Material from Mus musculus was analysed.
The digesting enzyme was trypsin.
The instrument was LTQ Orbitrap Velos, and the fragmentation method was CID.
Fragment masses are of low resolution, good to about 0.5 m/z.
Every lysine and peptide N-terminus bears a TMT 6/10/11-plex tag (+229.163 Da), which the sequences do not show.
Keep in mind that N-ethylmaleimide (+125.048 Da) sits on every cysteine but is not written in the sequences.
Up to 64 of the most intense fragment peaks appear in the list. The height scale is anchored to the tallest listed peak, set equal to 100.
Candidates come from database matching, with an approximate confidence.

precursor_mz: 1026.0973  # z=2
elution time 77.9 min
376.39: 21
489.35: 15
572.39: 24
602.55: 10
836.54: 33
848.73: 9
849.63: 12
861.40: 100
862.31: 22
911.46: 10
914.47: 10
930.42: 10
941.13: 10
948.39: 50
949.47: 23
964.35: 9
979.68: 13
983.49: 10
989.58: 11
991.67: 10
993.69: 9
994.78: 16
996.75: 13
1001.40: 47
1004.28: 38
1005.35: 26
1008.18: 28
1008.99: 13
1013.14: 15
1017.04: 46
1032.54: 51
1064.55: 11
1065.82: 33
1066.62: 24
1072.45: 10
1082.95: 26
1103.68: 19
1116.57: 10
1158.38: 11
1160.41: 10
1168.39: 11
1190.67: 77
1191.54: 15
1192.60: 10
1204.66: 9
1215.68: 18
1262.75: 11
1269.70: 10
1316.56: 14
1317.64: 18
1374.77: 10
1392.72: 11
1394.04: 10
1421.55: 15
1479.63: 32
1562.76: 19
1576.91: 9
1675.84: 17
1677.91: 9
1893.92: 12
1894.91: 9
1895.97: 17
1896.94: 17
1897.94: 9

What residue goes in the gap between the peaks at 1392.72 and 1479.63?
They sit 86.91 apart, and that matches serine (S) (residue mass 87.03).

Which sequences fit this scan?
1) TLQSSDSAPVSFLLK: confident, 99%

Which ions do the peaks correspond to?
y2: 489.35
b3: 572.39
y5: 836.54
b6: 861.40
b6 iso1: 862.31
b7-H2O: 930.42
b7: 948.39
b7 iso1: 949.47
b8-H2O: 1001.40
precursor-H2O²⁺: 1017.04
y7: 1032.54
y8: 1103.68
b9: 1116.57
y9: 1190.67
y9 iso1: 1191.54
b10: 1215.68
y11-H2O: 1374.77
y11: 1392.72
y12: 1479.63
b13: 1562.76
b14: 1675.84

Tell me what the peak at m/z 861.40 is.
m/z 861.40 is b6: the first 6 residues (TLQSSD), charge 1+.

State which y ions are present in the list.
y2, y5, y7, y8, y9, y11 and y12.

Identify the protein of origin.
Dimethylaniline monooxygenase [N-oxide-forming] 2 (Fmo2, Q8K2I3), residues 503 to 517.

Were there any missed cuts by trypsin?
Zero missed sites.